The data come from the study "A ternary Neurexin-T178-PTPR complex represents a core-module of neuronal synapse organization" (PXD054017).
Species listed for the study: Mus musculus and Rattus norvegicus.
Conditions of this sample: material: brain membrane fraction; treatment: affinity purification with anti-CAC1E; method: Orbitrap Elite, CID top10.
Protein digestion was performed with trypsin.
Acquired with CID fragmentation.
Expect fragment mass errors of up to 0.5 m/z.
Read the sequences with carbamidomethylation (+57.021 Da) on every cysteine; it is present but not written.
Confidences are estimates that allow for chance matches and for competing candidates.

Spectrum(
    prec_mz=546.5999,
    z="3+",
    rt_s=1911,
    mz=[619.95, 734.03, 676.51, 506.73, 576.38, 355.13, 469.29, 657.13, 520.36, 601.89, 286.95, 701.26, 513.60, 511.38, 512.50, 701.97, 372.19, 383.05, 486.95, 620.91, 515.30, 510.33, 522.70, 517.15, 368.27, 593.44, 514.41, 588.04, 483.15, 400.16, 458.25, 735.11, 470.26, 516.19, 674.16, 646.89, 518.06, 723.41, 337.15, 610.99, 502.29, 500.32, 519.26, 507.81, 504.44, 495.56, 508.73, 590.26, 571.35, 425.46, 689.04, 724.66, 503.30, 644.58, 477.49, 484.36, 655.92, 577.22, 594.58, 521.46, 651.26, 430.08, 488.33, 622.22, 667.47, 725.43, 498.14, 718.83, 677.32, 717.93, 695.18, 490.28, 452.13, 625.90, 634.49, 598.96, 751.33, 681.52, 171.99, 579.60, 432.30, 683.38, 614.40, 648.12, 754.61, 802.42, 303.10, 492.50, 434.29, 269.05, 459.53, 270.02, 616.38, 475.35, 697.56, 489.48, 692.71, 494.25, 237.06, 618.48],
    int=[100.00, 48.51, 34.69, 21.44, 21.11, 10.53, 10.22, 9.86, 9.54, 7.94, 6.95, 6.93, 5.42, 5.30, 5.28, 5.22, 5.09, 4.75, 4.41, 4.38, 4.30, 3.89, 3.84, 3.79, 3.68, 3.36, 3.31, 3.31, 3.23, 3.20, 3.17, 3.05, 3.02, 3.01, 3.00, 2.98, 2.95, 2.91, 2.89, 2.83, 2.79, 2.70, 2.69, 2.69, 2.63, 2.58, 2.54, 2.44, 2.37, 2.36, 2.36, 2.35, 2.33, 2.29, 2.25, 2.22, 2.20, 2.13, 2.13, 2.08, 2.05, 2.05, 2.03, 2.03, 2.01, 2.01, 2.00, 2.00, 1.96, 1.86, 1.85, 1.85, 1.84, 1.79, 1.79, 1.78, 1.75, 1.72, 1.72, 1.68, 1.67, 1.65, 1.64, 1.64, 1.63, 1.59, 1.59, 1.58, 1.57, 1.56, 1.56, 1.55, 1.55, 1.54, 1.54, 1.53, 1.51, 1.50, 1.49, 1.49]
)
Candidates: {"GNDLSTISDTSPM(ox)KR": "firm"}
PTMs: oxidation on M13; Precursor mass error: +3.2 ppm; Cleavages seen: 5 of 14; Order taken from the database: G1-N2, T6-I7, S8-R15
Peak annotations: y11++ at 619.95; y13++ at 734.03; y12++ at 676.51; y10++ at 576.38; y8++ at 469.29; b3 at 286.95; b7 at 701.26; b4 at 400.16